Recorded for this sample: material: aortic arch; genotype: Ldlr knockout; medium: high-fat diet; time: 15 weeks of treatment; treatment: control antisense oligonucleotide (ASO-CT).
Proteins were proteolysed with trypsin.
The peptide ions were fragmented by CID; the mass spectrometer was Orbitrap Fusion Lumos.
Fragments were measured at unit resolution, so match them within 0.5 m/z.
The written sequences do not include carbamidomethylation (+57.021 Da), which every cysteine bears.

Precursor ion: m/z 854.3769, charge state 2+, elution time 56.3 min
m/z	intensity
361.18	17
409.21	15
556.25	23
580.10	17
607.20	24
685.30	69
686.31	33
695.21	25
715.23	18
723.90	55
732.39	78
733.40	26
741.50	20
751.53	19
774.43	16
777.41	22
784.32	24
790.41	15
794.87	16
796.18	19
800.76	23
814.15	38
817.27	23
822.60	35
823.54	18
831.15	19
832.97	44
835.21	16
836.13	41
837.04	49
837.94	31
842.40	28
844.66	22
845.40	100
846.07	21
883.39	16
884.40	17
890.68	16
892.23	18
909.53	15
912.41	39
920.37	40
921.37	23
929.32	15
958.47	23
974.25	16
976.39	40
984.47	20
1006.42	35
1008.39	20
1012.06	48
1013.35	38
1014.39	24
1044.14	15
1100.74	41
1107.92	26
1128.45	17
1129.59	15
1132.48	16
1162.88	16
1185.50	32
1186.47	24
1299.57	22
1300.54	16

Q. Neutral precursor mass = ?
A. The expression (m/z − 1.00728) × 2 evaluates to 1706.739 Da.

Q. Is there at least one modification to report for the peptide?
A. Yes, this peptide has oxidation on M11.

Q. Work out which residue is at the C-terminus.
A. The residue is arginine (R).

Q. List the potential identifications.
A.
  FNFNGDTQVEM[Oxidation]SFR, probability 99%

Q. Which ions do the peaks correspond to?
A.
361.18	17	unassigned
409.21	15	y_3 or b_3
556.25	23	y_4
580.10	17	b_5
607.20	24	unassigned
685.30	69	y_5
686.31	33	y_5 M+1
695.21	25	b_6
715.23	18	unassigned
723.90	55	y_12++
732.39	78	unassigned
733.40	26	unassigned
741.50	20	unassigned
751.53	19	unassigned
774.43	16	unassigned
777.41	22	unassigned
784.32	24	y_6
790.41	15	unassigned
794.87	16	unassigned
796.18	19	b_7
800.76	23	unassigned
814.15	38	unassigned
817.27	23	unassigned
822.60	35	unassigned
823.54	18	unassigned
831.15	19	unassigned
832.97	44	unassigned
835.21	16	unassigned
836.13	41	unassigned
837.04	49	unassigned
837.94	31	unassigned
842.40	28	unassigned
844.66	22	unassigned
845.40	100	p-H2O++
846.07	21	unassigned
883.39	16	unassigned
884.40	17	unassigned
890.68	16	unassigned
892.23	18	unassigned
909.53	15	unassigned
912.41	39	y_7
920.37	40	unassigned
921.37	23	unassigned
929.32	15	unassigned
958.47	23	unassigned
974.25	16	unassigned
976.39	40	unassigned
984.47	20	unassigned
1006.42	35	b_9-NH3
1008.39	20	unassigned
1012.06	48	unassigned
1013.35	38	y_8
1014.39	24	y_8 M+1
1044.14	15	unassigned
1100.74	41	unassigned
1107.92	26	unassigned
1128.45	17	y_9
1129.59	15	y_9 M+1
1132.48	16	unassigned
1162.88	16	unassigned
1185.50	32	y_10
1186.47	24	y_10 M+1
1299.57	22	y_11
1300.54	16	y_11 M+1

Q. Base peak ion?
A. The ion p-H2O++ gives the peak at m/z 845.40; it corresponds to the whole peptide after loss of water.